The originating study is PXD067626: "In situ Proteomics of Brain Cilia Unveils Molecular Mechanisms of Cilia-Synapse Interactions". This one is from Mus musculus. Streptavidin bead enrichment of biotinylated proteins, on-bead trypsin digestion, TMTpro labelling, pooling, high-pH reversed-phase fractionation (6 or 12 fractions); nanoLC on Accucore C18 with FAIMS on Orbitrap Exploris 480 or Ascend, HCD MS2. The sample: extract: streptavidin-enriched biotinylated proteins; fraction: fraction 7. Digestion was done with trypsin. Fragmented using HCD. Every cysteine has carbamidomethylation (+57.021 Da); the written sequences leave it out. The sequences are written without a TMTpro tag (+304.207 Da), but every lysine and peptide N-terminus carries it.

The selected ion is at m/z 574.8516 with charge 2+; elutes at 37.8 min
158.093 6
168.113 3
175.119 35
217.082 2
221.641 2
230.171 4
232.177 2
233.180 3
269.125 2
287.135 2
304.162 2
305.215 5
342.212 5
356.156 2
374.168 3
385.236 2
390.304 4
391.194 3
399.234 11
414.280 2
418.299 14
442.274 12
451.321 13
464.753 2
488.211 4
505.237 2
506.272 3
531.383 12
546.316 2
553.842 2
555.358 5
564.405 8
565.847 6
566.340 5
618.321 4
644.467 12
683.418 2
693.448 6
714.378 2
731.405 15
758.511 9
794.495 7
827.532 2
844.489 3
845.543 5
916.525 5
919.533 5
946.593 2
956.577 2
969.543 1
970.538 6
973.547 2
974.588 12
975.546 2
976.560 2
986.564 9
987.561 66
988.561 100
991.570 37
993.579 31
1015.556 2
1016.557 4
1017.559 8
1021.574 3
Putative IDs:
#1 ILLNSER 99%
Mass error: +0.1 ppm; Cleavages seen: 6 of 6; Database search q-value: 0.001; Taxon: Mus musculus; Precursor neutral mass: 1147.689 Da; Order not fixed by the main ion series: none
Ions assigned: 158.093 [y(1)-NH3]; 175.119 [y(1)]; 287.135 [y(2)-NH3]; 304.162 [y(2)]; 305.215 [whole tag]; 374.168 [y(3)-NH3]; 390.304 [a(1)]; 391.194 [y(3)]; 418.299 [b(1)]; 488.211 [y(4)-NH3]; 505.237 [y(4)]; 531.383 [b(2)]; 565.847 [precursor-H2O²⁺]; 566.340 [precursor-NH3²⁺]; 618.321 [y(5)]; 644.467 [b(3)]; 714.378 [y(6)-NH3]; 731.405 [y(6)]; 758.511 [b(4)]; 827.532 [b(5)-H2O]; 845.543 [b(5)]; 946.593 [a(6)]; 956.577 [b(6)-H2O]; 974.588 [b(6)]